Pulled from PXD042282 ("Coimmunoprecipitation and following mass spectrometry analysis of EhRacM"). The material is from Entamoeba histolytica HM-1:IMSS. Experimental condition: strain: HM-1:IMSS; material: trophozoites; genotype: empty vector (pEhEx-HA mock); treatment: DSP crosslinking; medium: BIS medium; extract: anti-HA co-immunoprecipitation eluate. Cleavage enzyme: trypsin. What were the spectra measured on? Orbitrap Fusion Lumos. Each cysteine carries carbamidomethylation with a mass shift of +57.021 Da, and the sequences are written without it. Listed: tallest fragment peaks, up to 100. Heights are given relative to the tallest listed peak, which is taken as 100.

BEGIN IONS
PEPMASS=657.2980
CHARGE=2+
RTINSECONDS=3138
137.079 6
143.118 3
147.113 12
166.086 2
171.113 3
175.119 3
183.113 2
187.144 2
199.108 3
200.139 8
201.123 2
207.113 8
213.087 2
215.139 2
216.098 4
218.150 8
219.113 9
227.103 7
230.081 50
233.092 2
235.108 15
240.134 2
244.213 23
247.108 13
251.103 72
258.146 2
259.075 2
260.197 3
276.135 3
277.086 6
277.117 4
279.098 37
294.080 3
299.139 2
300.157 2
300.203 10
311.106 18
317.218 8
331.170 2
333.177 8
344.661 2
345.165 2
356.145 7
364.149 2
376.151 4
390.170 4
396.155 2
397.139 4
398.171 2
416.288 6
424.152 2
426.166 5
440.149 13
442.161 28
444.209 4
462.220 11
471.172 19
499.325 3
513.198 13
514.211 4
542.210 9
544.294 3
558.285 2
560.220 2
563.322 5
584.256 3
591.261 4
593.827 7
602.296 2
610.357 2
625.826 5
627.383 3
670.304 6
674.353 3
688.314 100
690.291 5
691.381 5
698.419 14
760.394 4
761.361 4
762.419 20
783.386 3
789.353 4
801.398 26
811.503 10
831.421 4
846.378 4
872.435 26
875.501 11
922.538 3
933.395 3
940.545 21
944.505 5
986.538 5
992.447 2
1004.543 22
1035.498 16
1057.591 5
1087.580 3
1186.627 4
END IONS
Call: DYYALPEEDAK
Certainty: 99%
PTMs: none
Elemental formula: C59H84N12O22
Calculated mass: 1312.5823 Da
Precursor error: -0.7 ppm
Share of listed intensity explained: 51%
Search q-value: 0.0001
From protein: Protein transport protein SEC23 (EHI_008730, A0A8U0WPW4)
Protein's organism: Entamoeba histolytica
Order taken from the database: D1-Y2
What each peak is: {"y1": 147.113, "PE-CO internal": 199.108, "y2-H2O": 200.139, "y2-NH3": 201.123, "YA-CO internal": 207.113, "y2": 218.150, "PE internal": 227.103, "YA internal": 235.108, "a2": 251.103, "b2": 279.098, "y3": 333.177, "y6++": 344.661, "PEE internal": 356.145, "YYA internal": 398.171, "b3-H2O": 424.152, "b3": 442.161, "y4-H2O": 444.209, "y4": 462.220, "PEED internal": 471.172, "b4": 513.198, "PEEDA internal": 542.210, "y5": 591.261, "y6-H2O": 670.304, "y6": 688.314, "y7-H2O": 783.386, "y7": 801.398, "y8": 872.435, "y9": 1035.498}
Probable second peptide in the scan: YM(ox)ELAQM(ox)VGLK [z=2] - y2 260.197, b2 311.106, y3 317.218, y4 416.288, b3 440.149, y5 563.322, y6 691.381, y7 762.419, y8 875.501, y9 1004.543